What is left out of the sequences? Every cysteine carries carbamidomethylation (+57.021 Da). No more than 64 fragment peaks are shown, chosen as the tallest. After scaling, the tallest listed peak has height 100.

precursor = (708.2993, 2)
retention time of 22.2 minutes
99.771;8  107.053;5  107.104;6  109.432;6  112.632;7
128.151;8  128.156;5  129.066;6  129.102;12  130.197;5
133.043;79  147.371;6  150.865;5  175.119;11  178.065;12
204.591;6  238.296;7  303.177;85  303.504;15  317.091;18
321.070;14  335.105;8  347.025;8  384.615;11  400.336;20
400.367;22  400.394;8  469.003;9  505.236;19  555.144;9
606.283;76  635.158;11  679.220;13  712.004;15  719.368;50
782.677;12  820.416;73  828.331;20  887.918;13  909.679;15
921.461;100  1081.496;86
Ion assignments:
921.461 y8
1081.496 y9
303.177 y2
133.043 imm(C(cam))
606.283 y5
820.416 y7
719.368 y6
505.236 y4
317.091 b3-H2O
321.070 internal CC
679.220 b6-H2O
175.119 y1
335.105 b3
Call: SSCCTTLTSDQR
Reliability: 0.99
Modifications: only the fixed ones | From protein: BTB domain-containing protein (A0A5K4F8A7) | Position in protein: 947-958 | Organism: Schistosoma mansoni | Neutral mass: 1414.584 Da | Order not fixed by the main ion series: S1-C3, S9-D10

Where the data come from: The sample material stems from Schistosoma mansoni. Enzyme: trypsin.